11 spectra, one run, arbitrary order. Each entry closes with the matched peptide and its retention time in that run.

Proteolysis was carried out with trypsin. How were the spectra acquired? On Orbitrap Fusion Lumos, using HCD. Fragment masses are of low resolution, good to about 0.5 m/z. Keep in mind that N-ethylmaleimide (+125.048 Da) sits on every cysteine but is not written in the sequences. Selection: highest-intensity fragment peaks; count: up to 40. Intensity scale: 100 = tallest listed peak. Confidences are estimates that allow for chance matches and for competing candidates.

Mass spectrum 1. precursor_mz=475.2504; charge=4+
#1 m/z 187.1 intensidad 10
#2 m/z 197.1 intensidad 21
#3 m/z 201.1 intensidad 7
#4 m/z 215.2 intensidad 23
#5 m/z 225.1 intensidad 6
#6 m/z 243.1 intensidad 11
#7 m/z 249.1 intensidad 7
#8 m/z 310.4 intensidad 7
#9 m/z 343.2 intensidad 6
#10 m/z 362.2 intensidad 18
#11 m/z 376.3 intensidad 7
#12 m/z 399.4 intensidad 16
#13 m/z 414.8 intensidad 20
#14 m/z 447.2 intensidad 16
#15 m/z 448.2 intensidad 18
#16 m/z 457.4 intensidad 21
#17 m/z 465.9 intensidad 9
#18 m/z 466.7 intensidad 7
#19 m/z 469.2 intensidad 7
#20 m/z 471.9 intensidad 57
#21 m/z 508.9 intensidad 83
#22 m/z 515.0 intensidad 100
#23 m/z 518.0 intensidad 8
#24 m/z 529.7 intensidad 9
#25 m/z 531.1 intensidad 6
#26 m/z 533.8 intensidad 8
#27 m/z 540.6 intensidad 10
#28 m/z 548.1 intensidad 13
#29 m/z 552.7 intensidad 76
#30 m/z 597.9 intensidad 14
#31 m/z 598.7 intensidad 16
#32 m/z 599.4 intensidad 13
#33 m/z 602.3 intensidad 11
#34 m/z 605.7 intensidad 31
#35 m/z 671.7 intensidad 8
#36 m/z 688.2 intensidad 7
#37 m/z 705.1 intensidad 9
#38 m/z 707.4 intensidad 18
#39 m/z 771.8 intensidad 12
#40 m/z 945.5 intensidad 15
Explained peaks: y6 548.1 | y7²⁺ +H 343.2 | y9 +PY 945.5 | y10²⁺ +I 529.7 | y11³⁺ +H 399.4 | y12²⁺ +F 671.7 | y12³⁺ 448.2 | y13²⁺ +A 707.4 | y13³⁺ 471.9 | y14²⁺ +E 771.8 | y14³⁺ 515.0 | y15³⁺ +I 552.7 | b2 +EL 243.1 | y2-NH3 187.1 | y6-NH3 531.1 | b2-H2O 225.1 | a2 215.2
Best match: ELIEAFHIPYHGISSGK, 0.99
Recorded at 71.2 min

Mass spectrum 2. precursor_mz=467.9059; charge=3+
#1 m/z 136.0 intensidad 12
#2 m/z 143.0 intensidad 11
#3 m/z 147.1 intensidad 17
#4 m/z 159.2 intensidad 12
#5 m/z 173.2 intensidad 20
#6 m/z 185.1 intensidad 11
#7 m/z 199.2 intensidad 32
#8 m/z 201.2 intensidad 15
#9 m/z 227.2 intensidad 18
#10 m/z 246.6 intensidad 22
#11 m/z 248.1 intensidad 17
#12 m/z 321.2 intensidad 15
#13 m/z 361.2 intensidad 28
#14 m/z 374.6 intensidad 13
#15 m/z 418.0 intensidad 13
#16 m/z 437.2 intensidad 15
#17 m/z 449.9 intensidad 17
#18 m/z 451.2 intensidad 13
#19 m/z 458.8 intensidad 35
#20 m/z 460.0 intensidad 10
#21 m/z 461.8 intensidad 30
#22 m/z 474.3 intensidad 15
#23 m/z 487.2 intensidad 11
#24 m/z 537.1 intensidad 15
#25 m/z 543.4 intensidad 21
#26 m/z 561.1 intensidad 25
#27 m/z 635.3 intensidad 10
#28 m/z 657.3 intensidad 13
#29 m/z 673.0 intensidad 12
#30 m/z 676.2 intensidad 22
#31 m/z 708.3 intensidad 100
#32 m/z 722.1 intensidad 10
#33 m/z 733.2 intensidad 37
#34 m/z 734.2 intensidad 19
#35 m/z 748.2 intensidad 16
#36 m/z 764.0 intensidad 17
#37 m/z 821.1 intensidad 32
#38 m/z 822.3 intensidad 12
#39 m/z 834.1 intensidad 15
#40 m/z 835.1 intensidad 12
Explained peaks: y1 +K 147.1 | y2 +T 248.1 | y3 +I 361.2 | y4 +I 474.3 | y5 +S 561.1 | y6 +D 676.2 | y7 +G 733.2 | y8²⁺ +T 418.0 | y12²⁺ 673.0 | b4 437.2 | b7-H2O 708.3 | y7 iso1 734.2
Best match: GEHLMTGDSIITK, 0.99
Recorded at 28.4 min

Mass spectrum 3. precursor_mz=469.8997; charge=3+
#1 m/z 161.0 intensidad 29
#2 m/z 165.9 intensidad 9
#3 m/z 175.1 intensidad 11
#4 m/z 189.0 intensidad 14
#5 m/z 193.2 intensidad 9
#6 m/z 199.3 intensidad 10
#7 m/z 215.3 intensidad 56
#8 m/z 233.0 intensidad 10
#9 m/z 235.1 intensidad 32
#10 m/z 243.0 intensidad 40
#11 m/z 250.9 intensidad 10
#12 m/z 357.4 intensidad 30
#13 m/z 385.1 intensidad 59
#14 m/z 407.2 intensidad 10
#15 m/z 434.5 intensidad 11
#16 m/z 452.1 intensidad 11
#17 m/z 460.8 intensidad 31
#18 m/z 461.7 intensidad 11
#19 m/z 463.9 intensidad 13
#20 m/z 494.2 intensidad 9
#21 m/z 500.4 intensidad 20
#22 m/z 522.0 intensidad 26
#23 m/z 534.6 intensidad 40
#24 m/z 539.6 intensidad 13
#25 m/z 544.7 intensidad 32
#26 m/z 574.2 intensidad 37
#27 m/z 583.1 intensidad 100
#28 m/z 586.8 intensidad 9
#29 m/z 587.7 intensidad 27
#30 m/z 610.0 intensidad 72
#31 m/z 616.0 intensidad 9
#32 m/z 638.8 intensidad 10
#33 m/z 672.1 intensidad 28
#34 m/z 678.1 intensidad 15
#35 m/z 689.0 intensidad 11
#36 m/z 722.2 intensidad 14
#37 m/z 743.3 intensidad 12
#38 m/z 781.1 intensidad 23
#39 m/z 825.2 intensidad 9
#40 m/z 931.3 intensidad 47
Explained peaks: y1 +R 175.1 | y3 +PL 385.1 | y3²⁺ 193.2 | y6 +GDD 672.1 | y7 +A 743.3 | y9 +ST 931.3 | y10²⁺ +H 534.6 | y11²⁺ +P 583.1 | b2 +LE 243.0 | y12-H2O²⁺ 638.8 | precursor-H2O³⁺ 463.9
Best match: LEPHSTAGDDPLR, 0.99
Recorded at 14.0 min

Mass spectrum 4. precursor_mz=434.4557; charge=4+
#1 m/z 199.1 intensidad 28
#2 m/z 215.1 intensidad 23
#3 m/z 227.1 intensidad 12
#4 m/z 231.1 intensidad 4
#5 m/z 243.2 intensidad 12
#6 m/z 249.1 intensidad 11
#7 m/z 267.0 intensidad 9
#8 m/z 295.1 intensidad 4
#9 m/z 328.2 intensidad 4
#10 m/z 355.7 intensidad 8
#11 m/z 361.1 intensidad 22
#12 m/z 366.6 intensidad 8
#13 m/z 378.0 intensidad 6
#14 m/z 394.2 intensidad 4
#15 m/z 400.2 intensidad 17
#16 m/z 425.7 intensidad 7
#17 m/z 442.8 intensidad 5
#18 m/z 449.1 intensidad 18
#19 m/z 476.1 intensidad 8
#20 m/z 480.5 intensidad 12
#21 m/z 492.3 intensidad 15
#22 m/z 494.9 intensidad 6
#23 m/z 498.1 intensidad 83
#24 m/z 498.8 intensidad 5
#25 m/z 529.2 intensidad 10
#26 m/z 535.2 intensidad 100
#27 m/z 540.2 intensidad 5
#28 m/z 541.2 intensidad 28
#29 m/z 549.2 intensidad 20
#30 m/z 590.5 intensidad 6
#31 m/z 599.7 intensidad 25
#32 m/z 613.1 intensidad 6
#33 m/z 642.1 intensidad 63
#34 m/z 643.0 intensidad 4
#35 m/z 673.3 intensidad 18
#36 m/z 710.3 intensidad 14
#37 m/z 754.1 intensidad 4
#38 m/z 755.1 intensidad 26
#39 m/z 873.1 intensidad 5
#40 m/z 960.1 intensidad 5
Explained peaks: y2 +WR 361.1 | y3 +D 476.1 | y4 +H 613.1 | y5 +P 710.3 | y5²⁺ 355.7 | y7²⁺ +SY 480.5 | y8²⁺ +H 549.2 | y8³⁺ 366.6 | y9²⁺ +T 599.7 | y9³⁺ 400.2 | y10²⁺ +F 673.3 | y11³⁺ +F 498.1 | b2 +LE 243.2 | y8-H2O²⁺ 540.2 | y12-H2O³⁺ 535.2 | a2 215.1
Best match: LEFFTHSYPHDWR, 0.99
Recorded at 53.1 min

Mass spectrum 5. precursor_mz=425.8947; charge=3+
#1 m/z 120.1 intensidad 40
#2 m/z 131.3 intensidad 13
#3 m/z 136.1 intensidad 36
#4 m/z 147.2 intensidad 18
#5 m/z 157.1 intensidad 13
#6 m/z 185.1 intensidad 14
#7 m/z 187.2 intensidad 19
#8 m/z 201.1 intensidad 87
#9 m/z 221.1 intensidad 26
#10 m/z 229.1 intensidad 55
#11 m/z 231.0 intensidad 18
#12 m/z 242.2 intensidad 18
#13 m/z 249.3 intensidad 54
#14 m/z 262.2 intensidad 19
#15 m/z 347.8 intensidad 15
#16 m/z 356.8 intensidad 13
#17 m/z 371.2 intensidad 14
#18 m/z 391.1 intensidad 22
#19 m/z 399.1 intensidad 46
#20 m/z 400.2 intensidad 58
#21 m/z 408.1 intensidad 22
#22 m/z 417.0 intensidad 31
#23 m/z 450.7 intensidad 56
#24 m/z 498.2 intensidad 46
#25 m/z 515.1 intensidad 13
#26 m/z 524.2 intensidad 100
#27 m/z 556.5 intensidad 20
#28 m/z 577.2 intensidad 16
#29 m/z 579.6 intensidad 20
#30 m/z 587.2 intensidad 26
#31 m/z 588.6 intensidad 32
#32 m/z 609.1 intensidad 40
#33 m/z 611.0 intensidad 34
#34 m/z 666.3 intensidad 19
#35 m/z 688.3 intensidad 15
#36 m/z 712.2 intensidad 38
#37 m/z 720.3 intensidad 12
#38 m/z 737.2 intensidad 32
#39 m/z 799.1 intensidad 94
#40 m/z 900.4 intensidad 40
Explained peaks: y2 +SR 262.2 | y3 +H 399.1 | y4 +V 498.2 | y6 +TL 712.2 | y6²⁺ 356.8 | y7 +S 799.1 | y7²⁺ 400.2 | y8 +T 900.4 | y8²⁺ 450.7 | y9²⁺ +F 524.2 | y10²⁺ +E 588.6 | b2 +VE 229.1 | y1-H2O 157.1 | y6-H2O²⁺ 347.8 | y7-H2O²⁺ 391.1 | a2 201.1 | immonium F 120.1
Best match: VEFTSTLVHSR, 0.99
Recorded at 27.3 min

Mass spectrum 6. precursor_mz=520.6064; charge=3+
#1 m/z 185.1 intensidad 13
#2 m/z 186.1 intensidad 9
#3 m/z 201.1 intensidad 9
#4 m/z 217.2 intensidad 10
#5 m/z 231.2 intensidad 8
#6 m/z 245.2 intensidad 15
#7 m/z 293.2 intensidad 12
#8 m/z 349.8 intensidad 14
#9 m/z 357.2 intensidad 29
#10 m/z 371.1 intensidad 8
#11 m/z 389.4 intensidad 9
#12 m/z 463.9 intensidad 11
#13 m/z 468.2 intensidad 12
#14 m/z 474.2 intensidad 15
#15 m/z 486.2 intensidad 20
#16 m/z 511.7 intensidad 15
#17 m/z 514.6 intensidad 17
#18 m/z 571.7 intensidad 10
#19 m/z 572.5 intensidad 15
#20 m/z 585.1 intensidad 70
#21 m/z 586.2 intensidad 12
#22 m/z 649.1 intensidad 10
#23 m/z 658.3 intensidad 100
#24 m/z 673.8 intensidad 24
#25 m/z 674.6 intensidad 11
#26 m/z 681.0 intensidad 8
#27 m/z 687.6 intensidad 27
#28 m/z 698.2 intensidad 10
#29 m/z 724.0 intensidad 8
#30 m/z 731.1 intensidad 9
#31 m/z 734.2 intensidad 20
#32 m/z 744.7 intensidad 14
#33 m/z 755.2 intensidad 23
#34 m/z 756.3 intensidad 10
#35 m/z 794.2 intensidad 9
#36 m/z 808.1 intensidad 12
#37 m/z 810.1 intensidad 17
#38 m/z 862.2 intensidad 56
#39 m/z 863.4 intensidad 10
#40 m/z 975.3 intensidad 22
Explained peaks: y3 +PLK 357.2 | y4 +E 486.2 | y5²⁺ +V 293.2 | y6²⁺ +L 349.8 | y7 +G 755.2 | y12²⁺ 658.3 | b6 734.2 | b8 +AG 862.2 | b9 +L 975.3 | y4-H2O 468.2 | y6-NH3 681.0 | y5 or y11²⁺ 585.1 | y6 or b13-H2O²⁺ 698.2 | precursor-H2O³⁺ 514.6 | y7 iso1 756.3 | b8 iso1 863.4
Best match: DEFRGEAGLVEPLK, 0.99
Recorded at 54.0 min

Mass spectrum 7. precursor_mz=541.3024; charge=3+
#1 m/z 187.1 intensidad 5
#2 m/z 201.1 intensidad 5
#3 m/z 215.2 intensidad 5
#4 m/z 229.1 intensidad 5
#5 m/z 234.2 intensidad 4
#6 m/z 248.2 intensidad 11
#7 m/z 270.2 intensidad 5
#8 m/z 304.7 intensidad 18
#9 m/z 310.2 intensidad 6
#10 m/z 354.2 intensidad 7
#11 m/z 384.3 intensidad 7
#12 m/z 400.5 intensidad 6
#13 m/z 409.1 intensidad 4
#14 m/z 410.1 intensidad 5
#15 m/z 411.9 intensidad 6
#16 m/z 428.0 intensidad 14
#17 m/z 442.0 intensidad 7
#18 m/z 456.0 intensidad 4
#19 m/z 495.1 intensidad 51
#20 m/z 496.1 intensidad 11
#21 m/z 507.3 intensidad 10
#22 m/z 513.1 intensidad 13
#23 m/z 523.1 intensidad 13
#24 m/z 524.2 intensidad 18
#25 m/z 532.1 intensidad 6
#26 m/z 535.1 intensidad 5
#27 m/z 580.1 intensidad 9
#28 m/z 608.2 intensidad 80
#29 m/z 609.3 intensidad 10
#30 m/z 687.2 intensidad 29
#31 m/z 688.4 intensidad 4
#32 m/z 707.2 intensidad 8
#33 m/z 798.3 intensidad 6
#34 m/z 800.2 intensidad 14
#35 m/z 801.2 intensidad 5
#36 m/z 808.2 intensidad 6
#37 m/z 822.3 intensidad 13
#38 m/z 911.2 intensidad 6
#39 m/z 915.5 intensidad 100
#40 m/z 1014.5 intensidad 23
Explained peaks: y2 +YK 310.2 | y3 +V 409.1 | y4 +D 524.2 | y5 +Y 687.2 | y6 +I 800.2 | y6²⁺ 400.5 | y7 +D 915.5 | y8 +V 1014.5 | b2 +RL 270.2 | b4 +PQ 495.1 | b4²⁺ 248.2 | b5 +L 608.2 | b5²⁺ 304.7 | b6 +V 707.2 | b6²⁺ 354.2 | b7 +D 822.3 | b7²⁺ 411.9 | a5 580.1 | b4 iso1 496.1 | b5 iso1 609.3 | y5 iso1 688.4 | y6 iso1 801.2
Best match: RLPQLVDIYDVYK, 0.99
Recorded at 87.4 min

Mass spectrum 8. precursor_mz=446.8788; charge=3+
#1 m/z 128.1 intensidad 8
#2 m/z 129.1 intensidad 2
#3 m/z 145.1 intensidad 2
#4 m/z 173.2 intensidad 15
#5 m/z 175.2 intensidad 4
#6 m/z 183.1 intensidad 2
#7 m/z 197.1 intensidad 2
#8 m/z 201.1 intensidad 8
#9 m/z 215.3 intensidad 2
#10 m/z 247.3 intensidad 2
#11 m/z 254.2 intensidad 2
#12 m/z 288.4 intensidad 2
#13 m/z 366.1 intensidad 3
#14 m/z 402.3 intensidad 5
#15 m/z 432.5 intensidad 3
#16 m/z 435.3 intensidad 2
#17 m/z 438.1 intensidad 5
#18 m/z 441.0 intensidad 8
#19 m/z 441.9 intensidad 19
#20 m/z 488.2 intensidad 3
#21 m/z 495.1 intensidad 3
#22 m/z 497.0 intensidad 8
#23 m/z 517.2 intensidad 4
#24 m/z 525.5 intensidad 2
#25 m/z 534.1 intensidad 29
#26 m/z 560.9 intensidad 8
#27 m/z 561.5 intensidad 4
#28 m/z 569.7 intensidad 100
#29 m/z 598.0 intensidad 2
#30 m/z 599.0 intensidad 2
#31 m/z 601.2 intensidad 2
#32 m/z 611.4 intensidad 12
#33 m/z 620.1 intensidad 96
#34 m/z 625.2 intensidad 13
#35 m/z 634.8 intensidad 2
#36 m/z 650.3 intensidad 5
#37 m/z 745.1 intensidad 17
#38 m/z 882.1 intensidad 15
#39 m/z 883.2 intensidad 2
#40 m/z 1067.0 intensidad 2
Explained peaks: y1 +R 175.2 | y3 +NL 402.3 | y4 +D 517.2 | y5 +C 745.1 | y6 +H 882.1 | y6²⁺ 441.9 | y8²⁺ +GQ 534.1 | y9²⁺ +A 569.7 | y10²⁺ +T 620.1 | b2 +VT 201.1 | y9-H2O²⁺ 560.9 | y10-H2O²⁺ 611.4 | b2-H2O 183.1 | b3-H2O 254.2 | a2 173.2 | y7-H2O²⁺ or y7-NH3²⁺ 497.0 | precursor-H2O³⁺ 441.0 | y6 iso1 883.2
Best match: VTAGQHCDNLR, 0.99
Recorded at 10.2 min

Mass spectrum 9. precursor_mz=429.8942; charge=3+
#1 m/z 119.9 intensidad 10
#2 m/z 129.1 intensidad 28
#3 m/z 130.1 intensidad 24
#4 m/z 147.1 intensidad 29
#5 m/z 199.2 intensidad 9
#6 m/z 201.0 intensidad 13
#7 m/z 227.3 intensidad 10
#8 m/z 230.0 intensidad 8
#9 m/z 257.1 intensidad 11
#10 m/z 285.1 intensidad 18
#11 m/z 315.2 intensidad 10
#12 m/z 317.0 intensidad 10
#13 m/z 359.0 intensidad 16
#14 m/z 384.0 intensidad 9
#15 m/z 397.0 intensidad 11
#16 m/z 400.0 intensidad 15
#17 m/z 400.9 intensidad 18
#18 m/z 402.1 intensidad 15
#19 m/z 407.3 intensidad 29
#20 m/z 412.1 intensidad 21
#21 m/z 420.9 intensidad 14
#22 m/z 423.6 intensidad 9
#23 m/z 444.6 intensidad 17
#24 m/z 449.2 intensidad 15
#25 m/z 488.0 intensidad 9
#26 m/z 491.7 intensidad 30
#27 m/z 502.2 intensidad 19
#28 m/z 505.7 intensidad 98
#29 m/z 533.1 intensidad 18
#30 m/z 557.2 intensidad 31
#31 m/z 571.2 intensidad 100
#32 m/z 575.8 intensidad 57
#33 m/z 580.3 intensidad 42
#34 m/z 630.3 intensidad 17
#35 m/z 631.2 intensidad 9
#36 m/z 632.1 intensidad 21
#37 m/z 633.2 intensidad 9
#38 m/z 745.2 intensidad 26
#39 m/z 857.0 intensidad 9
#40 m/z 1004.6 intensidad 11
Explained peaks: y1 +K 147.1 | y4 +PLM 488.0 | y7²⁺ +LMR 444.6 | y8²⁺ +D 502.2 | y9²⁺ +F 575.8 | b2 +HF 285.1 | b3 +D 400.0 | b6²⁺ +LMR 400.9 | b7²⁺ +P 449.2 | b8²⁺ +L 505.7 | b9²⁺ +M 571.2 | y1-H2O 129.1 | a2 or b4²⁺ 257.1 | immonium F 119.9
Best match: HFDLMRPLMK, 0.99
Recorded at 47.7 min

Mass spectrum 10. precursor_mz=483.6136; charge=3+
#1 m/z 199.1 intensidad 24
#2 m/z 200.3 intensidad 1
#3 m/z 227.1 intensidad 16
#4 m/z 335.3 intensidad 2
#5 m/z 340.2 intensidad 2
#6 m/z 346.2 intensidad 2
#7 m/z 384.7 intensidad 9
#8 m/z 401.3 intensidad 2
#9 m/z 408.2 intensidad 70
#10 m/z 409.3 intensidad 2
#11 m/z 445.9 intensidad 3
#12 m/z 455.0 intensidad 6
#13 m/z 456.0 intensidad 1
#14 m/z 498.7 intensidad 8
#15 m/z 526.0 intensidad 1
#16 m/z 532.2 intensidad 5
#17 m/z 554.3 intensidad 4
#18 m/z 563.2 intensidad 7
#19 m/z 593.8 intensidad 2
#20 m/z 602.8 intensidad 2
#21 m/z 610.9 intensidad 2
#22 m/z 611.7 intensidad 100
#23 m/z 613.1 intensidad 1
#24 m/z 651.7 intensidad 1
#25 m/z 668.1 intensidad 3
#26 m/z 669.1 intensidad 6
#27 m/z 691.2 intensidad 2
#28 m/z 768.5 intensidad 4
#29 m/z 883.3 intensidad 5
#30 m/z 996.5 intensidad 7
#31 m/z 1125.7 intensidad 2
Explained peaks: y3 +LLR 401.3 | y4 +M 532.2 | y6 +VH 768.5 | y6²⁺ 384.7 | y7 +D 883.3 | y8 +L 996.5 | y8²⁺ 498.7 | y9 +E 1125.7 | y9²⁺ 563.2 | y10²⁺ +P 611.7 | y10³⁺ 408.2 | y11²⁺ +L 668.1 | y11³⁺ 445.9 | b2 +IL 227.1 | y9-H2O²⁺ 554.3 | a2 199.1
Best match: ILPELDVHMLLR, 0.99
Recorded at 102.7 min

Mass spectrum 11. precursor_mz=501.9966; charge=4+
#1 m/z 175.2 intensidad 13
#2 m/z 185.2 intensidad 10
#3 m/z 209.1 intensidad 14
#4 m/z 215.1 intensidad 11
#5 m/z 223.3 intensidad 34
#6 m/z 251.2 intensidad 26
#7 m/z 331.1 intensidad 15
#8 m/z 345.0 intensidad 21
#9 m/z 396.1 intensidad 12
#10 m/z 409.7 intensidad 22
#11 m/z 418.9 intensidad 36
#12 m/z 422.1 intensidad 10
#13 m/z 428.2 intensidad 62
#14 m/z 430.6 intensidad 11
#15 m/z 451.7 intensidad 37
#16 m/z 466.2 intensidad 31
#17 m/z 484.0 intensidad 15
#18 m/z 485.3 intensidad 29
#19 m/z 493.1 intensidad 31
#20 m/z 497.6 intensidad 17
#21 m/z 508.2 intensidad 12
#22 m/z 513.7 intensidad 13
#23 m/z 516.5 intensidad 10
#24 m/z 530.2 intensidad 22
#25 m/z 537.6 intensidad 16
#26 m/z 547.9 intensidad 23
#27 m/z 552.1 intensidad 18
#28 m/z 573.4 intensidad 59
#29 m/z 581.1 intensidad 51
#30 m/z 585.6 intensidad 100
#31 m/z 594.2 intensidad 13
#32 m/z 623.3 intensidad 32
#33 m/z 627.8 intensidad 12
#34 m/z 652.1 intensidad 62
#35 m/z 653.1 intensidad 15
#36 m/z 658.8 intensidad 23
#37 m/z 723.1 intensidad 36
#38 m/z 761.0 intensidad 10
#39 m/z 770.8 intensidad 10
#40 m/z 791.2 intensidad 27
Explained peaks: y5 581.1 | y6 +A 652.1 | y7 +A 723.1 | y8²⁺ +H 430.6 | y11²⁺ +GAA 530.2 | y12²⁺ +Q 594.2 | y13²⁺ +E 658.8 | y14³⁺ +H 485.3 | y16³⁺ +TS 547.9 | y18³⁺ +IL 623.3 | b2 +HI 251.2 | b5 +LTS 552.1 | b6²⁺ +H 345.0 | b7²⁺ +E 409.7 | b10²⁺ +QGA 537.6 | b11²⁺ +A 573.4 | b12³⁺ +H 428.2 | y4 or y9²⁺ 466.2 | y15²⁺ or b15²⁺ 770.8 | precursor-H2O⁴⁺ 497.6 | y6 iso1 653.1
Best match: HILTSHEQGAAHAADGYAR, 0.99
Recorded at 10.3 min